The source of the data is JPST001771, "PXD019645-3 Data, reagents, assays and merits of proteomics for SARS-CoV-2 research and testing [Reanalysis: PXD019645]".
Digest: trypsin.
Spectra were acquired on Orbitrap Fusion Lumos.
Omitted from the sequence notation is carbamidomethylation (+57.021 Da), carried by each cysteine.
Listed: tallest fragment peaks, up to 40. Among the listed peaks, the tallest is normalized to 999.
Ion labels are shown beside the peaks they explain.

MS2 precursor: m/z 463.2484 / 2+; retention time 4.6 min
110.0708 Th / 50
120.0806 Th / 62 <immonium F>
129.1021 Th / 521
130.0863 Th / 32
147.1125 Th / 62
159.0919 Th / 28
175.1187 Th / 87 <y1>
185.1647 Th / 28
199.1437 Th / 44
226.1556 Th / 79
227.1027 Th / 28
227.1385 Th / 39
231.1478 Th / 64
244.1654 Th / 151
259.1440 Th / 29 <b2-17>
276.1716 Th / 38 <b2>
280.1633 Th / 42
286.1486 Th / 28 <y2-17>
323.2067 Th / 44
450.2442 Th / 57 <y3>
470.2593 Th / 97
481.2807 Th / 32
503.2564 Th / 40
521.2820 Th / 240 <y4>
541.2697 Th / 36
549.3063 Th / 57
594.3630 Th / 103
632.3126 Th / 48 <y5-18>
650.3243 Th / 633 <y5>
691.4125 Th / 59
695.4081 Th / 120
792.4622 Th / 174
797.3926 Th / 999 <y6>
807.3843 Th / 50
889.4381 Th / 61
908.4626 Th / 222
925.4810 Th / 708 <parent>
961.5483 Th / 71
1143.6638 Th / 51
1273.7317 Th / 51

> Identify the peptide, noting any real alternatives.
KFEAFQR (almost certain, 99%)

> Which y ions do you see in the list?
y1, y3, y4, y5 and y6.

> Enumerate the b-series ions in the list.
b2.

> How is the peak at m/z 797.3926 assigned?
The signal at m/z 797.3926 is annotated y6: the last 6 residues (FEAFQR), charge 1+.